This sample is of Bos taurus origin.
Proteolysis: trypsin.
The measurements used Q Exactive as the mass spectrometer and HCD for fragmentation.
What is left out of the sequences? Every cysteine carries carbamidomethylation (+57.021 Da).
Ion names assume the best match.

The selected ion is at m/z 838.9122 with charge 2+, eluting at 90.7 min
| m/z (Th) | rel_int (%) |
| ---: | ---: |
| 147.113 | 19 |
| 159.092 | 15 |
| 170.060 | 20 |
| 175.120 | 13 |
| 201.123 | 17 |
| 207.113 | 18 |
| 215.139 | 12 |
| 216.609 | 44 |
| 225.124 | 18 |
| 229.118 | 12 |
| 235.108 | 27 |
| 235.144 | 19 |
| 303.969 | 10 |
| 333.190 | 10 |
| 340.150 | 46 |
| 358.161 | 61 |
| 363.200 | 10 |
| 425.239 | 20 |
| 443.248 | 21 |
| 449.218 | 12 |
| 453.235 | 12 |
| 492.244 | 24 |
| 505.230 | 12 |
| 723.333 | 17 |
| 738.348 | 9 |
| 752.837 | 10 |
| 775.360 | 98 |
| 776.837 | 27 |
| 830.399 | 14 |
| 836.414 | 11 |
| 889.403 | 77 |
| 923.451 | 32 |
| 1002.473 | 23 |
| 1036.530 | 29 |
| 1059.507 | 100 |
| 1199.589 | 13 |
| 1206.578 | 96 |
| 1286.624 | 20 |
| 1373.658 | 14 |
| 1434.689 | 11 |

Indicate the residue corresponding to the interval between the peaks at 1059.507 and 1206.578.
The gap amounts to 147.071; the matching residue is phenylalanine (F) at residue mass 147.068.

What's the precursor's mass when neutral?
Mass (neutral) 1675.810 Da, computed as (m/z − 1.00728) × 2.

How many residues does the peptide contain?
The peptide has 15 residues.

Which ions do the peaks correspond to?
y1 175.12, int. LD-CO 201.12, a2 215.14, b2-H2O 225.12, int. LD 229.12, b3-H2O 340.15, b3 358.16, y3 363.20, b4-H2O 453.24, y4 492.24, y7 775.36, prec-NH3++ 830.40, y8 889.40, y10 1059.51, y11 1206.58, y13 1434.69

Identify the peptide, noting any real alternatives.
ELDIFGLNPADESTR
Confidence: 99%
Competing matches: nothing close
Probable co-eluting peptide: YAASSYLSLTSSDWK (2+, m/z 839.90): y1 147.11, b2 235.11, y6 723.33, y7 836.41, y8 923.45, y9 1036.53, y11 1286.62, y12 1373.66